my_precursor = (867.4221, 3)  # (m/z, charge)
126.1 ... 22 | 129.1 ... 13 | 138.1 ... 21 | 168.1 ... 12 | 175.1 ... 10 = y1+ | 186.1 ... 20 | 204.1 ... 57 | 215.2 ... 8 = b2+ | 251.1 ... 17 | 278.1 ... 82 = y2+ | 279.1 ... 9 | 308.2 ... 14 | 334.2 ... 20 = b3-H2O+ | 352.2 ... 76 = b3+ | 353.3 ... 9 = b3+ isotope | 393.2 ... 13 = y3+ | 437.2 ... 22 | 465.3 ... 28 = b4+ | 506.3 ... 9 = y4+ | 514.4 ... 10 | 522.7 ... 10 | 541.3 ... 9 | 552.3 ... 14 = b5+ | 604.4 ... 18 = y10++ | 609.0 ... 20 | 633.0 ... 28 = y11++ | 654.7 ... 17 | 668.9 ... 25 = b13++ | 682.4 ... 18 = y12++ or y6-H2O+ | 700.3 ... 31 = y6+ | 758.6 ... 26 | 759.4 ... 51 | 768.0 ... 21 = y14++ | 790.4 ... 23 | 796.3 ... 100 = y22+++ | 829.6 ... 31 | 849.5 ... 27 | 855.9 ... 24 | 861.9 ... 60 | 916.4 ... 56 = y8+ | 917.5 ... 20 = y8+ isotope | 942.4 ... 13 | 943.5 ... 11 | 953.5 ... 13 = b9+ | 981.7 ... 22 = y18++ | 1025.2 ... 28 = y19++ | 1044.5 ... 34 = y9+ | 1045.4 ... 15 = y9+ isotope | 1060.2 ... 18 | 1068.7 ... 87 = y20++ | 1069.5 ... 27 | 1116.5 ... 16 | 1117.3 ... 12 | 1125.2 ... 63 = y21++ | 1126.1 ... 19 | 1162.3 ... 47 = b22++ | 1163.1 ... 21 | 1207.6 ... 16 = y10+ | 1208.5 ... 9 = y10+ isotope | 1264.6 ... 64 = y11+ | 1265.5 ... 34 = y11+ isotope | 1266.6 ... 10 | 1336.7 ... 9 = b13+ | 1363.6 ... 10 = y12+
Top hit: LTHLSSGKEIGNVGYQSEGHLDCR
Estimated confidence: 99%
Next best: nothing close
PTMs: none | Error: -0.2 ppm | Cleavages seen: 17 of 23 | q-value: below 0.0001 | Protein: Protein Shroom2 (Shroom2, A2ALU4) | Observed mass: 2599.244 Da | Order not fixed by the main ion series: L1-T2, G7-E9, G11-N12, S17-E18, G19-H20

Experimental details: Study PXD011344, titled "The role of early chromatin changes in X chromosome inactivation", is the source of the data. Taxonomy: Mus musculus. Conditions of this sample: strain: TX1072 female embryonic stem cell line or derived clone; material: embryonic stem cell nuclear extract; extract: anti-FLAG immunoprecipitation, on-bead digest. The peptides come from proteins digested with trypsin. Peptides were fragmented with HCD and the spectra were recorded on Orbitrap Fusion. Expect fragment mass errors of up to 0.5 m/z.